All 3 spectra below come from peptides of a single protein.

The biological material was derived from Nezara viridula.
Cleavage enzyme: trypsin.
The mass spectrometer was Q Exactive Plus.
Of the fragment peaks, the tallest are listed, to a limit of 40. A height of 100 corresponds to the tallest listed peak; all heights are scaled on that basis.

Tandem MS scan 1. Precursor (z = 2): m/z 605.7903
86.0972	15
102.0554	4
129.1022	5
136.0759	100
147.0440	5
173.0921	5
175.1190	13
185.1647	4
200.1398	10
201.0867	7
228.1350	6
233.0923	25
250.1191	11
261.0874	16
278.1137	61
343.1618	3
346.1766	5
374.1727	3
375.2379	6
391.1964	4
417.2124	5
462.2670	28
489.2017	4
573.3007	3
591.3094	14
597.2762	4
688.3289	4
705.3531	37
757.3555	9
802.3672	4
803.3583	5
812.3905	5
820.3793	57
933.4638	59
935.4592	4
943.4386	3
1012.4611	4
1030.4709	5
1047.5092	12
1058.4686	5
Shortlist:
* YNLDNESSLR (confidence 99%)
Peaks accounted for: 86.0972 imm L/I, 102.0554 imm E, 136.0759 imm Y, 175.1190 y1, 200.1398 internal-NL-CO, 228.1350 internal-NL, 250.1191 a2, 261.0874 b2-NH3, 278.1137 b2, 343.1618 internal-NLD, 374.1727 b3-NH3, 375.2379 y3, 391.1964 b3, 462.2670 y4, 489.2017 b4-NH3, 573.3007 y5-H2O, 591.3094 y5, 597.2762 prec-NH3 2+, 688.3289 y6-NH3, 705.3531 y6, 802.3672 y7-H2O, 803.3583 y7-NH3, 820.3793 y7, 933.4638 y8, 1030.4709 y9-NH3, 1047.5092 y9

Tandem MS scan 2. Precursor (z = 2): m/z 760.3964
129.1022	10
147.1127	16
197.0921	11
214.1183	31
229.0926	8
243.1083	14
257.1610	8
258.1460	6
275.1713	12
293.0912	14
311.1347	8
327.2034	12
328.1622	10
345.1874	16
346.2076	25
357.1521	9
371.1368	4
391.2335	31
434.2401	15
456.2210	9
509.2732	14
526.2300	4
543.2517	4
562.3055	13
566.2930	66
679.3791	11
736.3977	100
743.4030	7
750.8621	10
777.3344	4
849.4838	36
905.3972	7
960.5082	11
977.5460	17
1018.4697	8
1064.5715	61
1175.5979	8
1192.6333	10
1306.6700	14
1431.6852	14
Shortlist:
* VNNQSQIGIGYAQK (confidence 99%)
Peaks accounted for: 129.1022 y1-H2O, 147.1127 y1, 197.0921 b2-NH3, 214.1183 b2, 229.0926 internal-NN, 243.1083 internal-NQ, 257.1610 y2-H2O, 258.1460 y2-NH3, 275.1713 y2, 311.1347 b3-NH3, 328.1622 b3, 346.2076 y3, 357.1521 internal-NNQ, 456.2210 b4, 509.2732 y4, 526.2300 b5-NH3, 543.2517 b5, 566.2930 y5, 679.3791 y6, 736.3977 y7, 849.4838 y8, 960.5082 y9-NH3, 977.5460 y9, 1064.5715 y10, 1175.5979 y11-NH3, 1192.6333 y11, 1306.6700 y12

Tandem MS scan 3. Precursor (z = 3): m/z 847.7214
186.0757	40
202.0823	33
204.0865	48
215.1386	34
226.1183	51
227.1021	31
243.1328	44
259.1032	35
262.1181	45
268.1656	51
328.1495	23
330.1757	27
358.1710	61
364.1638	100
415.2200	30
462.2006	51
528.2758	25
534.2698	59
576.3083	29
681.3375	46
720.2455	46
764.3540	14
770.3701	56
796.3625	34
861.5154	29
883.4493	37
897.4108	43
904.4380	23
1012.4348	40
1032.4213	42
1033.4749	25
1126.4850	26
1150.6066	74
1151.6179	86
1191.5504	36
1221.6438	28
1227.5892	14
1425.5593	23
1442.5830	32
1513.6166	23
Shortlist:
* LETAVQLSWASDNNDTDFGIGC[Carbamidomethyl]K (confidence 99%)
Peaks accounted for: 215.1386 a2, 243.1328 b2, 364.1638 y3, 415.2200 b4, 534.2698 y5, 681.3375 y6, 796.3625 y7, 897.4108 y8, 1012.4348 y9, 1126.4850 y10, 1425.5593 y13-NH3, 1442.5830 y13, 1513.6166 y14

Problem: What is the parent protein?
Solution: Voltage-dependent anion-selective channel (NEZAVI_LOCUS14292, A0A9P0HQE5).

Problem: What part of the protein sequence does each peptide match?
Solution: LETAVQLSWASDNNDTDFGIGCK (200-222), YNLDNESSLR (223-232), VNNQSQIGIGYAQK (235-248).

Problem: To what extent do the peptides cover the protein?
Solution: Sequence coverage is 17% (47 of 281 residues).